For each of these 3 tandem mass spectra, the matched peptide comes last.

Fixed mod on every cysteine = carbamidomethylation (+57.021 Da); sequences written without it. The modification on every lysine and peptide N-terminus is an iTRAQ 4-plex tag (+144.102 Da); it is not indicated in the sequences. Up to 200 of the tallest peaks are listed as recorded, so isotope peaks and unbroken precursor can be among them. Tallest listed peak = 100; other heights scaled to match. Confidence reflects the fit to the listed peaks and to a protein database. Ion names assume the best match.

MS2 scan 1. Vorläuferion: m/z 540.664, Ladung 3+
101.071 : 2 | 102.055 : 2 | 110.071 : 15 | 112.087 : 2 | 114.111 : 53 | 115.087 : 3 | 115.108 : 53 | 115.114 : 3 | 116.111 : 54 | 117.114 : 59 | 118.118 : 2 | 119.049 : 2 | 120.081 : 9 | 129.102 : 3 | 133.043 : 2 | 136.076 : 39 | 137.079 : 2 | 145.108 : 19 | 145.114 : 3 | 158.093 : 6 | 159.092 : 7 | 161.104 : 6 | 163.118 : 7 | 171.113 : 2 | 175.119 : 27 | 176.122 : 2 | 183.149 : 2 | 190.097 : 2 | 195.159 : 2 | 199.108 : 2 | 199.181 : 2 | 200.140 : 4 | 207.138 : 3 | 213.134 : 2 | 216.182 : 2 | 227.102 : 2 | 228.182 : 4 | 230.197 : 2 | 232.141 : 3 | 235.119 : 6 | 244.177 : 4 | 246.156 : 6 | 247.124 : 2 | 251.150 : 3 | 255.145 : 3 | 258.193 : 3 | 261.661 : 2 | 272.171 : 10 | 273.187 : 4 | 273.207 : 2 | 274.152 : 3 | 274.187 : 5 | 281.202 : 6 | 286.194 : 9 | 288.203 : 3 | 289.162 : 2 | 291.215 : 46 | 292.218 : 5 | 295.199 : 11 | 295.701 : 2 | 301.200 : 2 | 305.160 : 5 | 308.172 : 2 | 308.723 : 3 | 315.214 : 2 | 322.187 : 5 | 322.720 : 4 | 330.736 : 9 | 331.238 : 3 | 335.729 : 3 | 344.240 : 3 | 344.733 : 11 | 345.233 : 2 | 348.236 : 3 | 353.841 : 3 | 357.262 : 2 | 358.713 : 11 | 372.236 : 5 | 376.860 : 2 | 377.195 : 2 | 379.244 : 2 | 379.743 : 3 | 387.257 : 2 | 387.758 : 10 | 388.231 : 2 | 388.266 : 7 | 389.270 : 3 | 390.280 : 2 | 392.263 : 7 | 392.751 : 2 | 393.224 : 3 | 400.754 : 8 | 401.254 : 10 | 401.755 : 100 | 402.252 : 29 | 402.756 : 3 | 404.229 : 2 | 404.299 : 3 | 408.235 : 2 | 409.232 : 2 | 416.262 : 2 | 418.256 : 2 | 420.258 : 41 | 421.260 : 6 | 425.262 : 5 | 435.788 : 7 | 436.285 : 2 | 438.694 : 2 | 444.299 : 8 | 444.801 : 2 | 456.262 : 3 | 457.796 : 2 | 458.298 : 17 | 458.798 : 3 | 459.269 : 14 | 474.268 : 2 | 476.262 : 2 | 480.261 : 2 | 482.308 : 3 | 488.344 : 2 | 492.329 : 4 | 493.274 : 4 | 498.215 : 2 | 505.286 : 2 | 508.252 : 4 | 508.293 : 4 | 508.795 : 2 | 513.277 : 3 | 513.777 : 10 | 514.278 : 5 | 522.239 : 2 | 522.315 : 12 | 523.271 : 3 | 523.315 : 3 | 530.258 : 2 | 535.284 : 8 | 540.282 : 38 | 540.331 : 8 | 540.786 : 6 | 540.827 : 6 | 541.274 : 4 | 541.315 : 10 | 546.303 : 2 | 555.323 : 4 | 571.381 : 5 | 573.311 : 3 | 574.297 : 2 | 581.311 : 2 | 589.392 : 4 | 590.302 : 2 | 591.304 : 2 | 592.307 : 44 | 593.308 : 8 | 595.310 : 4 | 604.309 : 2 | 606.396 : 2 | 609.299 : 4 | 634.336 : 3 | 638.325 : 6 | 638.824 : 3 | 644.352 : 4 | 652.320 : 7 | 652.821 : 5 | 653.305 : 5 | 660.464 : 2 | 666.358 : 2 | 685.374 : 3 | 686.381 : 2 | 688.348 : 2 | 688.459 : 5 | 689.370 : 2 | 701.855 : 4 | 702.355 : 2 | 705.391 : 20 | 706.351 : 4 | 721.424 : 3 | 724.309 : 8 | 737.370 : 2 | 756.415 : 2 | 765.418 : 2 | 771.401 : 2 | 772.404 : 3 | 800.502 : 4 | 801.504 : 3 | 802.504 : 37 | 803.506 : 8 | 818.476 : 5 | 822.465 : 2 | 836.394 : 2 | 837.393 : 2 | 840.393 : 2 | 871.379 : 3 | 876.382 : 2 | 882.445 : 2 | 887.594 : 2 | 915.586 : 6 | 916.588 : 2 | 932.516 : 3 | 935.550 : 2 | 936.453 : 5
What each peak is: 291.215 = y1+; 420.258 = y2+; 535.284 = y3+; 592.307 = y4+; 705.391 = y5+; 818.476 = y6+; 932.516 = y7+; 488.344 = b2+; 589.392 = b3+; 295.199 = b3++; 688.459 = b4+; 344.733 = b4++; 802.504 = b5+; 401.755 = b5++; 915.586 = b6+; 458.298 = b6++; 273.207 = y1-H2O+; 274.187 = y1-NH3+; 574.297 = y4-H2O+; 571.381 = b3-H2O+; 286.194 = b3-H2O++; 335.729 = b4-H2O++; 392.751 = b5-H2O++; 660.464 = a4+; 887.594 = a6+; 171.113 = int. LG; 102.055 = imm E; 145.108 = whole tag; 114.111 = reporter; 115.108 = reporter; 115.114 = reporter; 116.111 = reporter; 117.114 = reporter; 118.118 = reporter isotope; 292.218 = y1+ isotope; 295.701 = b3++ isotope; 345.233 = b4++ isotope; 421.260 = y2+ isotope; 458.798 = b6++ isotope; 593.308 = y4+ isotope; 803.506 = b5+ isotope; 916.588 = b6+ isotope
Candidate: KATVNLLGDEK
Confidence: good, 90%
Elemental formula: C63[13C]9H126N17[15N]3O21 | Theoretical neutral mass: 1618.9619 Da | Share of listed intensity explained: 49%

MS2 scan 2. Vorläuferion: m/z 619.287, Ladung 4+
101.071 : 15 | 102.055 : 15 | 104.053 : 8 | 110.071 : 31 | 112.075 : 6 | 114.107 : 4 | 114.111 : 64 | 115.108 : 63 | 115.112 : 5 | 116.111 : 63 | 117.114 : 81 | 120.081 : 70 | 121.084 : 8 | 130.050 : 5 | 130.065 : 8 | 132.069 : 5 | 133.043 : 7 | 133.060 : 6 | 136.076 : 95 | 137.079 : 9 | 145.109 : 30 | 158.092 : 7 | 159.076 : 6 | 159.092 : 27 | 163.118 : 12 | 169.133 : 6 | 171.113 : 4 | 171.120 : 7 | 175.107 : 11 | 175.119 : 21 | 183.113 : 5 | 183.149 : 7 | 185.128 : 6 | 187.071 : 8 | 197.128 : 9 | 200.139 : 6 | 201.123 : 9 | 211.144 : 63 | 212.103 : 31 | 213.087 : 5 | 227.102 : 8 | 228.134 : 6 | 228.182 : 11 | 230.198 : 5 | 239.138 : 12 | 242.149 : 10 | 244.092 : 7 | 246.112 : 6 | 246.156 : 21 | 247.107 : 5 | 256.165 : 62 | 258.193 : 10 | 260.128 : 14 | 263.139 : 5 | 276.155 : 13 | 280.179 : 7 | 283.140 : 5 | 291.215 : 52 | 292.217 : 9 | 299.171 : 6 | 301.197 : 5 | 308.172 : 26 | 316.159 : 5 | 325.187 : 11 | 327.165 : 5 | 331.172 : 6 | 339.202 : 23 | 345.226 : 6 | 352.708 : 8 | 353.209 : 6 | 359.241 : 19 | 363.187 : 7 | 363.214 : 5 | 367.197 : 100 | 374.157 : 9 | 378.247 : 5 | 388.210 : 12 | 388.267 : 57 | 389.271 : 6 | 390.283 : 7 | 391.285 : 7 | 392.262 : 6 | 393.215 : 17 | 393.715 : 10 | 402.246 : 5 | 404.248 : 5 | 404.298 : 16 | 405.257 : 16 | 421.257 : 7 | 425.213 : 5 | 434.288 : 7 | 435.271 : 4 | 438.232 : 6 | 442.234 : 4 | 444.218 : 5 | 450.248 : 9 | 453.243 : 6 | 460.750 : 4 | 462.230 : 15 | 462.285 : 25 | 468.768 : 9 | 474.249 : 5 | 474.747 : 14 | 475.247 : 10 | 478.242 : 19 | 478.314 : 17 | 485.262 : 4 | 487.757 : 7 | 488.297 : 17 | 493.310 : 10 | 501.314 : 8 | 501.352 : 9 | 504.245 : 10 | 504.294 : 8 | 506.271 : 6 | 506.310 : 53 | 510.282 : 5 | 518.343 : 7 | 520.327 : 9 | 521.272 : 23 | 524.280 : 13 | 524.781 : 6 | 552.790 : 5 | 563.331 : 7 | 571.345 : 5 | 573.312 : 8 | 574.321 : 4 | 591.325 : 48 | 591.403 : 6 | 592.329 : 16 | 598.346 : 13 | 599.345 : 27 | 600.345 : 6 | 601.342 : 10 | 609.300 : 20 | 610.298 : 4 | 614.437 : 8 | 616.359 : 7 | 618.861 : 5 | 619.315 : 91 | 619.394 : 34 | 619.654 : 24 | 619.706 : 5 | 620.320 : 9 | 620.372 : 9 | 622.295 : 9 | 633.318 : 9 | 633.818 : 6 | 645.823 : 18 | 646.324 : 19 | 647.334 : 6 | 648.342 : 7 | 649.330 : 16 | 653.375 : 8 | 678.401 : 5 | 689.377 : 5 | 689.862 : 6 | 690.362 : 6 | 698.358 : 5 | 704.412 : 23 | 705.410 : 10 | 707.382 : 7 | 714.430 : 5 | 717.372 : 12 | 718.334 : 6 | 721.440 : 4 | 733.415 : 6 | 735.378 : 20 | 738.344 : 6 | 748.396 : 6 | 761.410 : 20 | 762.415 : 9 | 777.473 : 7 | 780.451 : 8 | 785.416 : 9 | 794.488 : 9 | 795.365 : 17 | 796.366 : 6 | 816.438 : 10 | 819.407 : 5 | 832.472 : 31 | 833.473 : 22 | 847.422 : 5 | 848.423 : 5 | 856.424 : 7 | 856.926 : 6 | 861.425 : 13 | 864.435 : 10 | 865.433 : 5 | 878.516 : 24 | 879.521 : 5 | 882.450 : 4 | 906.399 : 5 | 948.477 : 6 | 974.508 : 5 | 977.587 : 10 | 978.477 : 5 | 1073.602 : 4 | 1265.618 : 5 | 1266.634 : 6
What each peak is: 175.119 = y1+; 246.156 = y2+; 462.230 = y4+; 609.300 = y5+; 738.344 = y6+; 795.365 = y7+; 363.214 = b2+; 462.285 = b3+; 599.345 = b4+; 785.416 = b5+; 393.215 = b5++; 948.477 = b6+; 474.747 = b6++; 524.280 = b7++; 552.790 = b8++; 645.823 = b10++; 158.092 = y1-NH3+; 444.218 = y4-H2O+; 906.399 = y8-H2O+; 434.288 = a3+; 571.345 = a4+; 244.092 = int. GEG; 102.055 = imm E; 104.053 = imm M; 110.071 = imm H; 120.081 = imm F; 136.076 = imm Y; 159.092 = imm W; 145.109 = whole tag; 114.107 = reporter; 114.111 = reporter; 115.108 = reporter; 115.112 = reporter; 116.111 = reporter; 117.114 = reporter; 121.084 = imm F isotope; 137.079 = imm Y isotope; 393.715 = b5++ isotope; 475.247 = b6++ isotope; 524.781 = b7++ isotope; 600.345 = b4+ isotope; 610.298 = y5+ isotope; 646.324 = b10++ isotope; 796.366 = y7+ isotope
Candidate: AFVHWYVGEGMEEGEFSEAR
Confidence: firm, 99%
Elemental formula: C109[13C]3H156N27[15N]O34S | Theoretical neutral mass: 2473.1130 Da | Share of listed intensity explained: 33%

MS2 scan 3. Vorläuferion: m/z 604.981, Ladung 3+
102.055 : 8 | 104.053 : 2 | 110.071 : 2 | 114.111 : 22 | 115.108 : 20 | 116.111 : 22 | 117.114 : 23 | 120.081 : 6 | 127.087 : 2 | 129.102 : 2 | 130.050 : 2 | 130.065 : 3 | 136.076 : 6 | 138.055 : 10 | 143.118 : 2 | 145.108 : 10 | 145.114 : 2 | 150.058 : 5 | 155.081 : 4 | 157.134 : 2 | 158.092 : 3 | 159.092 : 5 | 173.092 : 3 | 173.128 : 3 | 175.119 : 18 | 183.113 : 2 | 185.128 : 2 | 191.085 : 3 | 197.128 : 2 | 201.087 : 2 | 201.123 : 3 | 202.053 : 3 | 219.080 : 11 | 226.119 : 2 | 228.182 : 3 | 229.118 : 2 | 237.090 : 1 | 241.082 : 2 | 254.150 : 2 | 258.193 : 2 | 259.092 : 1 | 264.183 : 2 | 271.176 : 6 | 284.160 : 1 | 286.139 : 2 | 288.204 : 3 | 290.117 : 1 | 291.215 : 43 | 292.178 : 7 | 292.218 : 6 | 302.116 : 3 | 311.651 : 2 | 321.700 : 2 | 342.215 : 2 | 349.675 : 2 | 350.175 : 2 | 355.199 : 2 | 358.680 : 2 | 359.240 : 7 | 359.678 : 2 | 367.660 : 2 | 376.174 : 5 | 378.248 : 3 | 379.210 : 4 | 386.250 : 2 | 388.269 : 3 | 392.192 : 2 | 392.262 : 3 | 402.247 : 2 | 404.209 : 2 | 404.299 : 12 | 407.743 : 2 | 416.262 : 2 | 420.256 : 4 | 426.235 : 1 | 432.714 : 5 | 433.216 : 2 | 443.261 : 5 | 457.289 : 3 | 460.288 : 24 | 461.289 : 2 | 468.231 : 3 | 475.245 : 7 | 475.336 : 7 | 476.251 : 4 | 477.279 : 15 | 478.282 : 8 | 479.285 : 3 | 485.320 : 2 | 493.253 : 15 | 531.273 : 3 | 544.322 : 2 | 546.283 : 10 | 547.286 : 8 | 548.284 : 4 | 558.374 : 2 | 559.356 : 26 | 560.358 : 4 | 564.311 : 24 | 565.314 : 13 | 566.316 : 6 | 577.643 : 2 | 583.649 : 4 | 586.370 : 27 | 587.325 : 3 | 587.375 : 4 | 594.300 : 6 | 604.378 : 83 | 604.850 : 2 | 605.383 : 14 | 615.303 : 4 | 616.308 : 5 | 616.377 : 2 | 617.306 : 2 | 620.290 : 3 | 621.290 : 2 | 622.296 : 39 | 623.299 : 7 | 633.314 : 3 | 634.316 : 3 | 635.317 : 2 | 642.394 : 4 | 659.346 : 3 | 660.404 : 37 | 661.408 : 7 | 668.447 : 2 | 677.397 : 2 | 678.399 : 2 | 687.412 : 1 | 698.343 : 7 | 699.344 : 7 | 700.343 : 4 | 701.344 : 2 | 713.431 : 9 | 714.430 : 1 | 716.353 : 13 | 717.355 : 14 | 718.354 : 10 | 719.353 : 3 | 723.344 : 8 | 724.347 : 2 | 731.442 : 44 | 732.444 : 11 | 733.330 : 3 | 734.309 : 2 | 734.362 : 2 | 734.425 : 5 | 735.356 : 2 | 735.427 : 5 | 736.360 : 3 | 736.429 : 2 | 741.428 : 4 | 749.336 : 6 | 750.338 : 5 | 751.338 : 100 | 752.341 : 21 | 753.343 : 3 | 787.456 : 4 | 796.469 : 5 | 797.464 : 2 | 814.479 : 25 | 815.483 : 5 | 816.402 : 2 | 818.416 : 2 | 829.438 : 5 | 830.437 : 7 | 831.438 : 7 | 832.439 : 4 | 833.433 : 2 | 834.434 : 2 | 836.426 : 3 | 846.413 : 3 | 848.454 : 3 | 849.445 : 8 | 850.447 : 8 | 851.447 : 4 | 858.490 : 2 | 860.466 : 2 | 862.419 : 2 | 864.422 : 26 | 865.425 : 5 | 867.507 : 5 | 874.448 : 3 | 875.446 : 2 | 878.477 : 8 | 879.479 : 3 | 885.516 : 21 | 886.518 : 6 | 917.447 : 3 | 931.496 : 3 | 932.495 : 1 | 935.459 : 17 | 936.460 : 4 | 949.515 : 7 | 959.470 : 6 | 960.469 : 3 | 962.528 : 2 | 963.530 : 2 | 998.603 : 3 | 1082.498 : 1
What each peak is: 175.119 = y1+; 288.204 = y2+; 359.240 = y3+; 460.288 = y4+; 559.356 = y5+; 660.404 = y6+; 731.442 = y7+; 878.477 = y8+; 949.515 = y9+; 292.178 = b1+; 379.210 = b2+; 493.253 = b3+; 622.296 = b4+; 751.338 = b5+; 864.422 = b6+; 935.459 = b7+; 1082.498 = b8+; 158.092 = y1-NH3+; 271.176 = y2-NH3+; 342.215 = y3-NH3+; 443.261 = y4-NH3+; 642.394 = y6-H2O+; 321.700 = y6-H2O++; 713.431 = y7-H2O+; 814.479 = y8-CH4SO+; 860.466 = y8-H2O+; 885.516 = y9-CH4SO+; 931.496 = y9-H2O+; 998.603 = y10-CH4SO+; 475.245 = b3-H2O+; 733.330 = b5-H2O+; 734.309 = b5-NH3+; 846.413 = b6-H2O+; 917.447 = b7-H2O+; 264.183 = a1+; 594.300 = a4+; 723.344 = a5+; 836.426 = a6+; 583.649 = precursor-CH4SO+++; 155.081 = int. AT-H2O; 157.134 = int. IA-CO; 173.092 = int. AT; 173.128 = int. TV-CO; 183.113 = int. TV-H2O; 185.128 = int. IA; 191.085 = int. AM[Oxidation]-CO; 201.123 = int. TV; 219.080 = int. AM[Oxidation]; 241.082 = int. EE-H2O; 259.092 = int. EE; 290.117 = int. AM[Oxidation]A; 102.055 = imm E; 104.053 = imm M; 120.081 = imm F; 145.108 = whole tag; 114.111 = reporter; 115.108 = reporter; 116.111 = reporter; 117.114 = reporter; 461.289 = y4+ isotope; 476.251 = b3-H2O+ isotope; 560.358 = y5+ isotope; 623.299 = b4+ isotope; 661.408 = y6+ isotope; 714.430 = y7-H2O+ isotope; 724.347 = a5+ isotope; 732.444 = y7+ isotope; 752.341 = b5+ isotope; 753.343 = b5+ 2nd isotope; 815.483 = y8-CH4SO+ isotope; 865.425 = b6+ isotope; 879.479 = y8+ isotope; 886.518 = y9-CH4SO+ isotope; 932.495 = y9-H2O+ isotope; 936.460 = b7+ isotope
Candidate: FSNEEIAM[Oxidation]ATVTALR
Confidence: firm, 99%
Elemental formula: C75[13C]3H129N20[15N]O26S | Theoretical neutral mass: 1811.9209 Da | Share of listed intensity explained: 53%

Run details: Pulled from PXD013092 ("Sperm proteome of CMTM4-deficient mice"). Species of origin: Mus musculus. Sample conditions: material: sperm; itraq mix: Cmtm4 knockout and wild type. The peptides result from digestion with trypsin. Which instrument? Q Exactive.